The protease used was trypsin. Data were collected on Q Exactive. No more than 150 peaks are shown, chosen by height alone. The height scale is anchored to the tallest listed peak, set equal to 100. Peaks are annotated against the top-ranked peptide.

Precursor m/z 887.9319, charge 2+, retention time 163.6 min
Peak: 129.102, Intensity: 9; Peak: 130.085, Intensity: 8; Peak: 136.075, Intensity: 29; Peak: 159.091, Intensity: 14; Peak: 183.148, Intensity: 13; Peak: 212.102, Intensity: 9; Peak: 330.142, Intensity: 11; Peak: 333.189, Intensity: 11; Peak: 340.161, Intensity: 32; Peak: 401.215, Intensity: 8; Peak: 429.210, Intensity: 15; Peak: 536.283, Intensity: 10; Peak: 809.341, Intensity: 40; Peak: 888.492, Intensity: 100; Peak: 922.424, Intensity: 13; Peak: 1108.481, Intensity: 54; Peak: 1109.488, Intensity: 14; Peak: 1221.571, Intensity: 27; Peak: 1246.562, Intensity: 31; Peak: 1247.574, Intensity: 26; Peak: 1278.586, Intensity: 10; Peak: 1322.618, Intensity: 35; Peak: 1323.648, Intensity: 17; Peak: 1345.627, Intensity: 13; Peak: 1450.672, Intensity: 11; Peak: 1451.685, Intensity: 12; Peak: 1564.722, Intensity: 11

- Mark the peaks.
  y6 = 809.34, y7 = 922.42, y9 = 1108.48, y10 = 1221.57, y11 = 1322.62, y12 = 1450.67, y13 = 1564.72, b5-H2O = 536.28, a2 = 183.15, PN internal = 212.10, PNQ internal = 340.16, EIW internal = 429.21, imm W = 159.09, y9 M+1 = 1109.49, y12 M+1 = 1451.69

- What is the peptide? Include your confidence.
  {"LPNQTLGEIWALC[Methylthio]DR": "confident, 99%"}

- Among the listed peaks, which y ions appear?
  y6, y7, y9, y10, y11, y12 and y13.